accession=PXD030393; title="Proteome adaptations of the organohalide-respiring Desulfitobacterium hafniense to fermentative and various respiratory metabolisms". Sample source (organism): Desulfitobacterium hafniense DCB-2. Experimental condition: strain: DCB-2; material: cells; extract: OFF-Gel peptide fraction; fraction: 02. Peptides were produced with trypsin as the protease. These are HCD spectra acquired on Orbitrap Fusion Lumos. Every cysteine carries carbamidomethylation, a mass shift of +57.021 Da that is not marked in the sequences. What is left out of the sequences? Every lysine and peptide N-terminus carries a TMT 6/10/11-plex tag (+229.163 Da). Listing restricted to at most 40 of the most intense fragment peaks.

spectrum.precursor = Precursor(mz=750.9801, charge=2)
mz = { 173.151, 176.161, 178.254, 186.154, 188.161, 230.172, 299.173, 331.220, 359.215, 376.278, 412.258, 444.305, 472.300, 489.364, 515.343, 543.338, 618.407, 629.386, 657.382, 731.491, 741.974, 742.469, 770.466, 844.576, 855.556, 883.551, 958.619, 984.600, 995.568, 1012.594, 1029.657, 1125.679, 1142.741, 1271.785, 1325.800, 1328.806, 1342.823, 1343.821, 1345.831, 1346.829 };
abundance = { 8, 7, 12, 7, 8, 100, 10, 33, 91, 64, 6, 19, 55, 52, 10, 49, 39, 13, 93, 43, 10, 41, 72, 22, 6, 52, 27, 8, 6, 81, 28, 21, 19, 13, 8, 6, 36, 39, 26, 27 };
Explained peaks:
230.17	whole tag
299.17	internal LAN
331.22	a1
359.22	b1
376.28	y1
412.26	internal LANL
444.31	a2
472.30	b2
489.36	y2
515.34	a3
543.34	b3
618.41	y3
629.39	a4
657.38	b4
731.49	y4
741.97	p-H2O++
742.47	p-NH3++
770.47	b5
844.58	y5
855.56	a6
883.55	b6
958.62	y6
984.60	a7
995.57	b7-NH3
1012.59	b7
1029.66	y7
1125.68	b8
1142.74	y8
Candidates, best first:
  ELANLLEIK: 99%
Modified residues: only the fixed ones
Cleavages seen: 8 of 8
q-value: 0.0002
Protein match: ATPase (Dhaf_4874, B8G0D2)
Position in protein: 356-364
Measured neutral mass: 1499.946 Da
Residues the ladder does not order: none